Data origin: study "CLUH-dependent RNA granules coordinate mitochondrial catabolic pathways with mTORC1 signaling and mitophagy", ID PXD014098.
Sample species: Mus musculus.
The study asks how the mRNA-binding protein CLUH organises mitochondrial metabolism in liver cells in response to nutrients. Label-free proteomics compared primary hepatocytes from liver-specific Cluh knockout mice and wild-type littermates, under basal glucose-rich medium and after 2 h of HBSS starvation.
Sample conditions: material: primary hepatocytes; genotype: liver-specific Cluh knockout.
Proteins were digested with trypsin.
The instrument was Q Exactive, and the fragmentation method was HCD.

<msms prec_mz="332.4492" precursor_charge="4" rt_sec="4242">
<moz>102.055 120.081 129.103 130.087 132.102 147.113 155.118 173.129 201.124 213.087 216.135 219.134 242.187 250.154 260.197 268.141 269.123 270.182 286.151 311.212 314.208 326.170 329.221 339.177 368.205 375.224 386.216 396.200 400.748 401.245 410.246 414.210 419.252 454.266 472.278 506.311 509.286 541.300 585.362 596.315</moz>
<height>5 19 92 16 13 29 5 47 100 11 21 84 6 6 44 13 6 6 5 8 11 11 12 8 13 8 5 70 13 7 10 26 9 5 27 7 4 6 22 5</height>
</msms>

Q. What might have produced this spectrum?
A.
* ERAGLSKLPDLK 0.99

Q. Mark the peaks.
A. {"a1": 102.055, "y1-H2O": 129.103, "y1-NH3": 130.087, "y1": 147.113, "y2-H2O": 242.187, "y2": 260.197, "b2-H2O": 268.141, "b2-NH3": 269.123, "b2": 286.151, "int LPD": 326.170, "int LSK": 329.221, "b3-H2O": 339.177, "y3": 375.224, "a4": 386.216, "b4-H2O": 396.200, "y7++": 400.748, "b4": 414.210, "b8-H2O++": 419.252, "y4-H2O": 454.266, "y4": 472.278, "b5-H2O": 509.286, "y5": 585.362, "b6-H2O": 596.315}

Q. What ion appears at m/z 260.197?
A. m/z 260.197 represents y2, namely the last 2 residues (LK), charge 1+.

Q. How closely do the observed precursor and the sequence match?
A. The theoretical m/z is 332.4490, which gives an error of +0.7 ppm.